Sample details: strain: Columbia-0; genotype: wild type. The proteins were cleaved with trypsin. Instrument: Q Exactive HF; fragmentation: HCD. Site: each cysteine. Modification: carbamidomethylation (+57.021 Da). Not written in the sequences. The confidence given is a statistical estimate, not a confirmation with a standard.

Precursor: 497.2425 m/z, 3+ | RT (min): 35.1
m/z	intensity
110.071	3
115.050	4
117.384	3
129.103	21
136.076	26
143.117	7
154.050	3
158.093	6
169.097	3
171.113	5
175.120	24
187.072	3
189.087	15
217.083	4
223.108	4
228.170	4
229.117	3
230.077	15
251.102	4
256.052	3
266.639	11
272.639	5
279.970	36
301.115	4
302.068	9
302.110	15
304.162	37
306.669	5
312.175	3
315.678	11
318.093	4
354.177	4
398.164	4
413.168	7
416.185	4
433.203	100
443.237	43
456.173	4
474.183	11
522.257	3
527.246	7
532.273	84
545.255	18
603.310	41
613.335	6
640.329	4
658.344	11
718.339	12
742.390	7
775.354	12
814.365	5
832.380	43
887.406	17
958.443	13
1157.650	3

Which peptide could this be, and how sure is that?
VKDDSIGGDAVEER
Match probability: 0.98

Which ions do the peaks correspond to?
| m/z | ion |
|---|---|
| 433.203 | y3 |
| 532.273 | y4 |
| 832.380 | y8 |
| 603.310 | y5 |
| 304.162 | y2 |
| 175.120 | y1 |
| 545.255 | b5 |
| 887.406 | b9 |
| 230.077 | GGD internal |
| 958.443 | b10 |
| 718.339 | y6 |
| 775.354 | y7 |
| 658.344 | b6 |
| 266.639 | y4++ |
| 527.246 | b5-H2O |
| 143.117 | IG-CO internal |
| 158.093 | y1-NH3 |
| 171.113 | IG internal |
| 814.365 | y8-H2O |
| 228.170 | b2 |
| 301.115 | GGDA internal |
| 115.050 | GG internal |
| 318.093 | DDS internal |
| 640.329 | b6-H2O |
| 416.185 | y3-NH3 |
| 229.117 | VE internal |
| 187.072 | DA internal |

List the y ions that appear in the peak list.
y1, y2, y3, y4, y5, y6, y7 and y8.

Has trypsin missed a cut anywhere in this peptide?
The chain stayed uncut after K2, which makes 1.

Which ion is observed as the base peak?
m/z 433.203 = y3; the last 3 residues (EER), charge 1+.

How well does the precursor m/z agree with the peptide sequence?
Referenced to the computed m/z of 497.2425, the error is 0.0 ppm.